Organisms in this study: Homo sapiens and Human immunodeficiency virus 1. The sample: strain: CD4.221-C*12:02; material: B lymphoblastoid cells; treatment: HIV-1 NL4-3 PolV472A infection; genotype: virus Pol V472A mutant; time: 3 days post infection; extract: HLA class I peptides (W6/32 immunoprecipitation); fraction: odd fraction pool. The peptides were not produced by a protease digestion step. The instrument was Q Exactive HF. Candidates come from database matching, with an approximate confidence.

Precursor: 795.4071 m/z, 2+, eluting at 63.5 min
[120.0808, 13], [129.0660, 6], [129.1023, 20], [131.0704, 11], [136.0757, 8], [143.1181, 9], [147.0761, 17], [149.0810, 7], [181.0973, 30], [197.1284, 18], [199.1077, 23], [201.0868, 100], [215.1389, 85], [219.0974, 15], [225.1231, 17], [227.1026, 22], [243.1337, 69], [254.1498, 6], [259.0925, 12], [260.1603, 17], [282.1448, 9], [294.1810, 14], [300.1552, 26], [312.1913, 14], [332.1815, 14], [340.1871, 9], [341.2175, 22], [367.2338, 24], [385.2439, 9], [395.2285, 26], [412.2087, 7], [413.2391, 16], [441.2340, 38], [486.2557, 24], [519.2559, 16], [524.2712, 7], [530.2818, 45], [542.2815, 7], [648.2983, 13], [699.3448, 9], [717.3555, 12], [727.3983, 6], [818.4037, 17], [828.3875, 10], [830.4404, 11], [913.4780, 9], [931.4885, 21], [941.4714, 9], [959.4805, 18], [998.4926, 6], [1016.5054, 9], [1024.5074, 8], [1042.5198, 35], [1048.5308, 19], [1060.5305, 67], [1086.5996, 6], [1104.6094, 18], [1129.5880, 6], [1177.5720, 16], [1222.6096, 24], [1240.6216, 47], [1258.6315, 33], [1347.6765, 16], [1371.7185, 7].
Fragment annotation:
- 201.0868: y2-H2O
- 215.1389: a2
- 243.1337: b2
- 1060.5305: b10
- 1240.6216: b12-H2O
- 530.2818: y5
- 441.2340: int(EPTL)
- 1042.5198: b10-H2O
- 1258.6315: b12
- 181.0973: int(PT-H2O)
- 300.1552: b3
- 395.2285: b4-H2O
- 199.1077: int(PT)
- 227.1026: int(EP)
- 931.4885: b9
- 1048.5308: y10
- 225.1231: b2-H2O
- 1177.5720: y11
- 413.2391: b4
- 1347.6765: y13
- 219.0974: y2
- 312.1913: int(PTL)
- 332.1815: y3
- 294.1810: int(PTL-H2O)
- 120.0808: immonium F
- 282.1448: b3-H2O
- 913.4780: b9-H2O
- 385.2439: a4
- 524.2712: b5-H2O
- 1371.7185: b13
- 542.2815: b5
- 727.3983: b7
Possible identities:
* EIGLEGKGFEPTLEA: 99%
Modified residues: none | Monoisotopic mass: 1588.7985 Da | Share of listed intensity explained: 68% | Backbone bonds with an ion: 9 of 14 | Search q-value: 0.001 | Protein: Apolipoprotein B-100 (APOB, P04114) | Species: Homo sapiens